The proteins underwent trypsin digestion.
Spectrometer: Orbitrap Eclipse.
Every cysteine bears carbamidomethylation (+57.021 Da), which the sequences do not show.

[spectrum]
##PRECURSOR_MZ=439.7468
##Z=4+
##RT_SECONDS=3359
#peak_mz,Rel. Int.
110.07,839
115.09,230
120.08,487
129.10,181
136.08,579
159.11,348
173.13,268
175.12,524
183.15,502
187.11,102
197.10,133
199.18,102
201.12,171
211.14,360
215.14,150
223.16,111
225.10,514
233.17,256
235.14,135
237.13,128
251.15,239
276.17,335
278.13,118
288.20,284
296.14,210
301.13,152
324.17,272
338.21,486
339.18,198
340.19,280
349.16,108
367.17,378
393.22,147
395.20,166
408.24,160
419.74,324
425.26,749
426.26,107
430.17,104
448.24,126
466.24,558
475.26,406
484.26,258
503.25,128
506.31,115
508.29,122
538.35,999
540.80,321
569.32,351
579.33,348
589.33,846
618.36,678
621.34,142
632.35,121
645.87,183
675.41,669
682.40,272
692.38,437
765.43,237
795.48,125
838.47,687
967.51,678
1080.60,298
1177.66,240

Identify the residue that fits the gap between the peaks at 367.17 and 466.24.
For a gap of 99.07, the match is valine (V), with residue mass 99.07.

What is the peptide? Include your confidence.
AASHVLPLEYHLHLR
Confidence in the match: 0.99

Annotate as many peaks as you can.
175.12	y1 +R
288.20	y2 +L
425.26	y3 +H
538.35	y4 +L
675.41	y5 +H
338.21	y5(2+)
838.47	y6 +Y
419.74	y6(2+)
967.51	y7 +E
484.26	y7(2+)
1080.60	y8 +L
540.80	y8(2+)
1177.66	y9 +P
589.33	y9(2+)
393.22	y9(3+)
645.87	y10(2+) +L
367.17	b4
466.24	b5 +V
579.33	b6 +L
408.24	y3-17
475.26	y7-18(2+)
349.16	b4-18
115.09	a2
339.18	a4
183.15	int LP-28
197.10	int SH-28
211.14	int LP
223.16	int HL-28
225.10	int SH
237.13	int HV
251.15	int HL
278.13	int ASH-18
296.14	int ASH
301.13	int YH
324.17	int SHV
340.19	int PLE
395.20	int ASHV
430.17	int EYH
503.25	int PLEY
110.07	Imm-H
136.08	Imm-Y

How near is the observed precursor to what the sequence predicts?
The calculated m/z is 439.7468, so the error is 0.0 ppm.

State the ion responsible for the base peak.
That peak, m/z 538.35, is y4: the last 4 residues (LHLR), charge 1+.